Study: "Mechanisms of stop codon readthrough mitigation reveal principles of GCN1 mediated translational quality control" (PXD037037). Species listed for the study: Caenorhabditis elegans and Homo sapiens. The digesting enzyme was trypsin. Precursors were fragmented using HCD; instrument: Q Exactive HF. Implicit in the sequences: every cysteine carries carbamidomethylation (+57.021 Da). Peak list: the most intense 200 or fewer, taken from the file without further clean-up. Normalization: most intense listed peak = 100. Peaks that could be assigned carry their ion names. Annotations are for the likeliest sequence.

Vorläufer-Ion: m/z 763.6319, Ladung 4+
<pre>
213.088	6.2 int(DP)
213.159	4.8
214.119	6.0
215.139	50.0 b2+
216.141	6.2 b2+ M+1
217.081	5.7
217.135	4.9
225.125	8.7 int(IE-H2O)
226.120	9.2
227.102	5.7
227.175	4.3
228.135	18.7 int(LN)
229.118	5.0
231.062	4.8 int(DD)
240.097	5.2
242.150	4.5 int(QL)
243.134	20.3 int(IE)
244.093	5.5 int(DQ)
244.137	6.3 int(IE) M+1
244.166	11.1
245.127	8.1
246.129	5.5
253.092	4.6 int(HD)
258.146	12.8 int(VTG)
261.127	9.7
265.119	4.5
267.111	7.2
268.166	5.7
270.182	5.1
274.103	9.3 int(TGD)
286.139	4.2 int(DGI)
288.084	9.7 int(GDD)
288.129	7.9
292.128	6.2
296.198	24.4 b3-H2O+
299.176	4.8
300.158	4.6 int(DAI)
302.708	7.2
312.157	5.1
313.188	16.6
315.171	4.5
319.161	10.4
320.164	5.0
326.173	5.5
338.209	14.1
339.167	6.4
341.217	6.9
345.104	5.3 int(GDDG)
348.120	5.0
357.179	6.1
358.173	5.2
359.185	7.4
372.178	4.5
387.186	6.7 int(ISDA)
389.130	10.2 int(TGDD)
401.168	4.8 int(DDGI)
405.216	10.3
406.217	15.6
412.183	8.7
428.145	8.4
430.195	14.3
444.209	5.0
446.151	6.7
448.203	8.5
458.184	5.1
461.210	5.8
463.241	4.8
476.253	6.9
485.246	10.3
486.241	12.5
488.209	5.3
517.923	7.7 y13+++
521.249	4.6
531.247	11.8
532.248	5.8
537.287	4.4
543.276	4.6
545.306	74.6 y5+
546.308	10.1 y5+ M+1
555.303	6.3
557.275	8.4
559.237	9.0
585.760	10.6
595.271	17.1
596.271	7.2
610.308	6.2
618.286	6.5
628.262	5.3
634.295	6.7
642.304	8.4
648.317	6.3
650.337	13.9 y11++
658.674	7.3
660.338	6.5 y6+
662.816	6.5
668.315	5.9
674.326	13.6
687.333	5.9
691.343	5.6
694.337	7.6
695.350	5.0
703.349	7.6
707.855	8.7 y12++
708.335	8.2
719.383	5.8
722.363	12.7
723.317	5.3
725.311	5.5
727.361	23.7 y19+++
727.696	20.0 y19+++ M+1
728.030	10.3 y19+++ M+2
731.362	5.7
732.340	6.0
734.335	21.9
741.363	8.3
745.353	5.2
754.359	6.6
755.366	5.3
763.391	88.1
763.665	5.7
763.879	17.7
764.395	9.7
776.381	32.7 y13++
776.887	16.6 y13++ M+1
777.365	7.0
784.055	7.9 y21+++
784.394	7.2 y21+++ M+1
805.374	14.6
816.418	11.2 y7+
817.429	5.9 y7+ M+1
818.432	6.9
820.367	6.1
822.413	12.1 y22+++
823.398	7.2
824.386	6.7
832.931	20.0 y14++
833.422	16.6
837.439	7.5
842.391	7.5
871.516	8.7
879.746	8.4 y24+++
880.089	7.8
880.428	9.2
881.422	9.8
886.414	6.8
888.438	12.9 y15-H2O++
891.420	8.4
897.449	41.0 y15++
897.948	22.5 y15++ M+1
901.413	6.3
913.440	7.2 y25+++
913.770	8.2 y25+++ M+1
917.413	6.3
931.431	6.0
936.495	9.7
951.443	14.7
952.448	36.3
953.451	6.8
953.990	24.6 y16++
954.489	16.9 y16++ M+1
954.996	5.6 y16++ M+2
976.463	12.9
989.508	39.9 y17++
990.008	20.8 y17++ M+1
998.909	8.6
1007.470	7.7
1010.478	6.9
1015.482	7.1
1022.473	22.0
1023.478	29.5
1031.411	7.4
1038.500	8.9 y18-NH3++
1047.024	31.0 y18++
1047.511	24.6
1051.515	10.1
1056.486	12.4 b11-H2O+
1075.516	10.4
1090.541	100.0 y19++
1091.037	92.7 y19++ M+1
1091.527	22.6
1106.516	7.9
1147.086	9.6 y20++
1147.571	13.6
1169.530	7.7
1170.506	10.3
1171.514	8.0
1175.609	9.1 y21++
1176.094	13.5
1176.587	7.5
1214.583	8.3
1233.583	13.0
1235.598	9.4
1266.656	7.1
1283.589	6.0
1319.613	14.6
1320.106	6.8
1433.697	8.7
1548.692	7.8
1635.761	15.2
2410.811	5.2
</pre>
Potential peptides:
1. ITVTGDDGISDAIELHDQQLNRDPATTR - 0.99
Formula: C126H207N39O49
Monoisotopic mass: 3050.4905 Da
Intensity explained: 43%
Backbone bonds with an ion: 18 of 27
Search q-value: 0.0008
Protein: NAD kinase 2, mitochondrial (nadk-2, Q9XXI5)
Location: 249-276
Residues whose order the peaks leave open: I1-T2, G5-D6, Q18-N21, P24-R28